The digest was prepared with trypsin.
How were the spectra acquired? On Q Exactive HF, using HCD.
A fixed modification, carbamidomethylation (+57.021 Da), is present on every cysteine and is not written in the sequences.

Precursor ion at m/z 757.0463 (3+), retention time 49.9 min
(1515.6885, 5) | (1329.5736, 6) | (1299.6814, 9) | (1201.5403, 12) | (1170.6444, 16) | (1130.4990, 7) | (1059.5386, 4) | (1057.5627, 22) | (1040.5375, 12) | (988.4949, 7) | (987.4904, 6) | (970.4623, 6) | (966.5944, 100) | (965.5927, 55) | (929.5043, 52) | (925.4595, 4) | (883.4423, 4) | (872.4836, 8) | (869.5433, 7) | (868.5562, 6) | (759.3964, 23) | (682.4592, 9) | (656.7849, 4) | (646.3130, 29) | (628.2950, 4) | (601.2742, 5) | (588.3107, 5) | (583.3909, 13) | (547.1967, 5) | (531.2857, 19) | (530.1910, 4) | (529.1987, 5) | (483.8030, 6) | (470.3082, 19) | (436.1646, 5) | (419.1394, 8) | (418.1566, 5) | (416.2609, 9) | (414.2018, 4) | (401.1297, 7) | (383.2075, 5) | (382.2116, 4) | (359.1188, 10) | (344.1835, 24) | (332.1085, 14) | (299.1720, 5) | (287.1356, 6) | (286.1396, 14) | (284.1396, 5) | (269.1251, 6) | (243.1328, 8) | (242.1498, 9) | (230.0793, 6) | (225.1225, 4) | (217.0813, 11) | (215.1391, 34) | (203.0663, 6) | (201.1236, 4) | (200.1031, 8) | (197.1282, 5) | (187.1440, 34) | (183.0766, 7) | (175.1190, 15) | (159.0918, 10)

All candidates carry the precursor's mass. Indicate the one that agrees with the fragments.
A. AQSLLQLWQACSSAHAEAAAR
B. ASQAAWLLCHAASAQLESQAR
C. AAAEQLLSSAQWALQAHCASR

Candidate A, AQSLLQLWQACSSAHAEAAAR. Tally of matched b and y ions: 10 for A, 2 for B and 1 for C.

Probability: 99%
Interpreted peaks:
ion	m/z
imm. W	159.0918
y1	175.1190
b2-NH3	183.0766
b2	200.1031
b3-H2O	269.1251
b3	287.1356
b4-H2O	382.2116
y6	588.3107
y12^2+	601.2742
y13-NH3^2+	656.7849
y9	883.4423
y10	970.4623
y11	1130.4990
y12	1201.5403
y14	1515.6885
Further peaks fit a co-eluting peptide: TDDSQPWVLPVVR (2+, m/z 756.39): b2 217.0813, b3 332.1085, b4 419.1394, y4 470.3082, b5 547.1967, y5 583.3909, y6 682.4592, y8 965.5927